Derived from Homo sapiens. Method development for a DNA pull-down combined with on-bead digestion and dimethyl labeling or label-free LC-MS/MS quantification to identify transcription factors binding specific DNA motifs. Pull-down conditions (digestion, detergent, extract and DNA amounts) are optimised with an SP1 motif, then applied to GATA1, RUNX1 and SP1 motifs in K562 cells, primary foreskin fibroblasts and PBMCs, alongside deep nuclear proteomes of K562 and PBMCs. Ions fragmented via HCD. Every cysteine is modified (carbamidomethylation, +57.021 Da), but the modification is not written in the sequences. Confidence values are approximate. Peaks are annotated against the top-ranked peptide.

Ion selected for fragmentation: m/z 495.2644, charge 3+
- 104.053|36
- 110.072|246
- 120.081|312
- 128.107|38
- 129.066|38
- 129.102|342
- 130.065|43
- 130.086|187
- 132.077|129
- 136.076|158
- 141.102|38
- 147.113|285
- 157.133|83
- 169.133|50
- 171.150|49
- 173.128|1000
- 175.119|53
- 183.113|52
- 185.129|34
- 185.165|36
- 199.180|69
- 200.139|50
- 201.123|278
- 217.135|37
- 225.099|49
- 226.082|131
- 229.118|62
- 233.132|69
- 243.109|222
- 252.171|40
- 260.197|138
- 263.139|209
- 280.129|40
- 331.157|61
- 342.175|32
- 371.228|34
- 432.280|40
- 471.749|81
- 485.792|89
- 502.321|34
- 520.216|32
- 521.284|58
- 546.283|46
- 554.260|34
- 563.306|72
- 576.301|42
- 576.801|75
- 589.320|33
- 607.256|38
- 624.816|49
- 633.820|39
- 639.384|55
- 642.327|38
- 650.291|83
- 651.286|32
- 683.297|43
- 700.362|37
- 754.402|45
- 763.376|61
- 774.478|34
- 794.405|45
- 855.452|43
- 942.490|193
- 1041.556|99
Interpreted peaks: 147.11: y_1; 260.20: y_2; 502.32: y_4; 639.38: y_5; 754.40: y_6; 855.45: y_7; 942.49: y_8; 471.75: y_8^2+; 1041.56: y_9; 521.28: y_9^2+; 642.33: y_11^2+; 201.12: b_2; 129.10: y_1-H2O; 130.09: y_1-NH3; 371.23: y_3-H2O; 576.30: y_10-H2O^2+; 576.80: y_10-NH3^2+; 633.82: y_11-NH3^2+; 183.11: b_2-H2O; 173.13: a_2; 243.11: NQ internal; 342.18: NQV internal; 110.07: immonium H
Rank 1: SLNQVSTDHIELK (firm)
Chemical formula: C63H106N18O23
Mass error: +2.4 ppm
Backbone bonds with an ion: 9 of 12
Neutral mass: 1482.771 Da
Residues the ladder does not order: S1-L2, N3-Q4, I10-E11